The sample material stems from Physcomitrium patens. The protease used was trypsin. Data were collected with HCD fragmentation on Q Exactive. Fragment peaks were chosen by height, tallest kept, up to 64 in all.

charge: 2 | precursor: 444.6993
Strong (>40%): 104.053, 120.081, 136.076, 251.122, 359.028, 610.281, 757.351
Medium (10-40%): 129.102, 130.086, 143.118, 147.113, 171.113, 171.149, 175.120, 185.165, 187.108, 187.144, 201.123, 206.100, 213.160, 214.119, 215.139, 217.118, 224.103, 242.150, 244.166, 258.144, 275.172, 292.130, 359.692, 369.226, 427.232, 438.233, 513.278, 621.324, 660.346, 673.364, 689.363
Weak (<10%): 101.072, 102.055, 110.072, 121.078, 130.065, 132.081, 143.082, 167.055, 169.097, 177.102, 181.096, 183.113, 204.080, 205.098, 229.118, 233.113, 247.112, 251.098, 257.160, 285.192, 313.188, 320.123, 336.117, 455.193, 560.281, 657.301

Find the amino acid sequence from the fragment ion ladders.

From precursor m/z 444.6993 and charge 2+, the neutral mass comes to 887.384 Da.

y-ion ladder, read starting at the C-terminus, from H2O plus a proton (19.018):
y1 147.113: +128.095 = K
y2 275.172: +128.059 = Q
y3 438.233: +163.061 = Y
y5 610.281: +172.048 = a gap (could be D + G, in either order)
y6 757.351: +147.070 = F
From the last y ion to the intact peptide (MH+): 131.04 = M

So far the sequence reads MF{172.048}YQK, with masses in place of the unread parts.

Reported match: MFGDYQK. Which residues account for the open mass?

The gap of 172.048 is GD, calculated 172.048.
Total: 887.385 Da calculated, 887.384 Da from the precursor.

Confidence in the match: very high
Fragment ions: Imm-Q (101.072) | Imm-M (104.053) | Imm-F (120.081) | y1-H2O (129.102) | y1-NH3 (130.086) | Imm-Y (136.076) | y1 (147.113) | a2 (251.122) | y2-H2O (257.160) | y2-NH3 (258.144) | y2 (275.172) | internal-FGD (320.123) | internal-GDY (336.117) | y3 (438.233) | y5 (610.281) | y6 (757.351)